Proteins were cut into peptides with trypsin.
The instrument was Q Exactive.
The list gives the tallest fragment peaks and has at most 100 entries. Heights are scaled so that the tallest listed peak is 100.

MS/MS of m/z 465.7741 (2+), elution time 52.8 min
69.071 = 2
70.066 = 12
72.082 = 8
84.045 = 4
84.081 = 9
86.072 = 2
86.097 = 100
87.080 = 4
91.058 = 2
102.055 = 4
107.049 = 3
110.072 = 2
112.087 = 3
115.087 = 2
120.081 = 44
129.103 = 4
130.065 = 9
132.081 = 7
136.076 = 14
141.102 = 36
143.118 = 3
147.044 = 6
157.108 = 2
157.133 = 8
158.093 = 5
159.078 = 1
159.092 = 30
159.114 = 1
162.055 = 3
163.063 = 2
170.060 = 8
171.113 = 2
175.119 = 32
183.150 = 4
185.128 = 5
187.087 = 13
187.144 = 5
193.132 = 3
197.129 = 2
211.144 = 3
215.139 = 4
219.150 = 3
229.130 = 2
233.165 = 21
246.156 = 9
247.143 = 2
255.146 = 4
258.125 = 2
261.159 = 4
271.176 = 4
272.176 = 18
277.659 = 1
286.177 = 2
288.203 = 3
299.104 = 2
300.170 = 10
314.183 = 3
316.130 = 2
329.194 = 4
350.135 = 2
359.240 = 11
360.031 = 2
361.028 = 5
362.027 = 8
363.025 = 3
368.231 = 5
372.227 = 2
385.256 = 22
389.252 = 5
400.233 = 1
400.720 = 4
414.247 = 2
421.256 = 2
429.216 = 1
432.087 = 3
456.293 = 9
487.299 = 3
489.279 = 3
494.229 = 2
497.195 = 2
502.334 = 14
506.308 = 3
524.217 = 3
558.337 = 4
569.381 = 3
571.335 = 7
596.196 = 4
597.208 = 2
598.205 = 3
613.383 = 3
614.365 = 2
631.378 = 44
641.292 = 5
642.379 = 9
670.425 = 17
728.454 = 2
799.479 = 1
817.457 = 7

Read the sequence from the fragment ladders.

With m/z 465.7741 and charge 2+, the precursor has a neutral mass of 929.534 Da.

Here is the y series, read from the C-terminus and starting from water plus a proton (19.018):
y1 175.119: +156.101 = R
y2 288.203: +113.084 = L/I
y3 389.252: +101.049 = T
y4 502.334: +113.082 = L/I
y5 631.378: +129.044 = E
y6 817.457: +186.079 = W
Final y -> MH+: 113.08 = L/I

b-ion series, N-terminus onward, starting at 1.007 (a proton):
b2 300.170: +299.163 = a gap consistent with L/I + W
b3 429.216: +129.046 = E

It matches LWELTIR, which is 929.533 Da by calculation. Note that the steps do not separate L from I.

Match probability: 0.99
Ions assigned:
84.045  immonium E-H2O
86.097  immonium L/I
102.055  immonium E
112.087  immonium R-NH3
157.108  y1-H2O
158.093  y1-NH3
159.092  immonium W
175.119  y1
271.176  y2-NH3
272.176  a2
288.203  y2
300.170  b2
372.227  y3-NH3
389.252  y3
400.720  y6-NH3++
429.216  b3
502.334  y4
631.378  y5
817.457  y6
Further peaks fit a co-eluting peptide: ALGEGGIAGLAQIAR, 3+, precursor 466.27. Ions: b2 185.128, y2 246.156, y3 359.240, y4 487.299, y5 558.337, y8 799.479